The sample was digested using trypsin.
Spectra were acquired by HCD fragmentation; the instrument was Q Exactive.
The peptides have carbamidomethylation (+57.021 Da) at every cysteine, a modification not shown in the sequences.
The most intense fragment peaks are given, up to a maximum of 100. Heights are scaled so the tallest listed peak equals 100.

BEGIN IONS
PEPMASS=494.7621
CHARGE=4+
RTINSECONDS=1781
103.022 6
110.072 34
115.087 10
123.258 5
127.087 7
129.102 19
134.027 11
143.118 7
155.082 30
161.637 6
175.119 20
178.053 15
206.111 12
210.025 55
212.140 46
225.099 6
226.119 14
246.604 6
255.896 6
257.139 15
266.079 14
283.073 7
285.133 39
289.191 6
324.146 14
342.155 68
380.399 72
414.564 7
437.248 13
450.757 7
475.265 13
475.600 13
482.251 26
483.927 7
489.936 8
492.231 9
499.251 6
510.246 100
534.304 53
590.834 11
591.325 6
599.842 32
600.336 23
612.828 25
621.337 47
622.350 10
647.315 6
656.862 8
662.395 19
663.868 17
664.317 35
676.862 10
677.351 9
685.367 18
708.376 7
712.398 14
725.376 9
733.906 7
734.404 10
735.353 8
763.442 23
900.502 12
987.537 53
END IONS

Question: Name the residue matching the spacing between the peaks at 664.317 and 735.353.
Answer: Between the peaks lies a gap of 71.036, matching alanine (A), for which the residue mass is 71.037.

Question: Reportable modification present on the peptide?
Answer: Yes, report citrullination on R10.

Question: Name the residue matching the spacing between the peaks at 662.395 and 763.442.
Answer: Observed 101.047, residue mass 101.048, matched to threonine (T).

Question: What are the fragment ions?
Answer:
  110.072 immonium H
  127.087 internal GP-CO
  155.082 internal GP
  175.119 y1
  225.099 internal SH
  226.119 internal GPA
  257.139 a2
  285.133 b2
  324.146 b3-H2O
  342.155 b3
  414.564 y10+++
  437.248 y3
  450.757 y7++
  482.251 a5
  492.231 b5-H2O
  510.246 b5
  534.304 y4
  612.828 y10-NH3++
  621.337 y10++
  656.862 y11++
  662.395 y5
  664.317 b7
  676.862 y12-NH3++
  685.367 y12++
  708.376 internal PR(+0.98)SHTK
  725.376 y13-NH3++
  733.906 y13++
  734.404 y13++ 13C
  735.353 b8
  763.442 y6
  900.502 y7
  987.537 y8

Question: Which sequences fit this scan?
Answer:
1. HFGPAPGAPR(+0.98)SHTKPYVR	0.90

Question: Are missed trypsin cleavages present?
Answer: None were missed.

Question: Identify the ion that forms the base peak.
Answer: The ion observed at m/z 510.246 is b5. It represents the first 5 residues (HFGPA), charge 1+.

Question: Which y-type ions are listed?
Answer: y1, y3, y4, y5, y6, y7, y8, y10, y11, y12 and y13.